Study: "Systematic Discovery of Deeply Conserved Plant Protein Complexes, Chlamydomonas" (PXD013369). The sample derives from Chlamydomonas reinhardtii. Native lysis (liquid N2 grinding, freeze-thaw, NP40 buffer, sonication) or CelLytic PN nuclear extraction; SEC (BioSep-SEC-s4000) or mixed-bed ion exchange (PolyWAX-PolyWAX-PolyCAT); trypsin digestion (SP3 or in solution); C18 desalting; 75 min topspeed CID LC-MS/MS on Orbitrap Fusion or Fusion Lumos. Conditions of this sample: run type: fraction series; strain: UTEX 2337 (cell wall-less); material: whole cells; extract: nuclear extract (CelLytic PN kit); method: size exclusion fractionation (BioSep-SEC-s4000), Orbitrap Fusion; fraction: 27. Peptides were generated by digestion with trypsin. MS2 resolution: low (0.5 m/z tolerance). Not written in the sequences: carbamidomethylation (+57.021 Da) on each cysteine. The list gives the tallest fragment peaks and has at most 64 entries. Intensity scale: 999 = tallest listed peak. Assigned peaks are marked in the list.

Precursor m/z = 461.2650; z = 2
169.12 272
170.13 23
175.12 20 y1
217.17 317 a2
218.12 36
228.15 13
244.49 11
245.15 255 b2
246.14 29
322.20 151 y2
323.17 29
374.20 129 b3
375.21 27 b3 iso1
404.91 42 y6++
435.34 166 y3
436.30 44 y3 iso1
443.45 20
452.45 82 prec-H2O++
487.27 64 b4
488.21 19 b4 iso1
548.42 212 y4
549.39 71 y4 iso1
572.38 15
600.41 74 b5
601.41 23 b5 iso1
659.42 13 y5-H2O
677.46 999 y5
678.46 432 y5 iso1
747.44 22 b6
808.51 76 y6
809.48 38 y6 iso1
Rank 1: LMELLFR
Posterior probability: 0.99
Close rivals: nothing close
PTMs: none
Molecular formula: C43H72N10O10S
Monoisotopic mass: 920.5154 Da
Cleavages seen: 6 of 6
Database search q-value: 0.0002
Protein: Beta-catenin-like protein 1 N-terminal domain-containing protein (CHLRE_02g093300v5, A0A2K3E1E8)
Order not shown by the fragments: none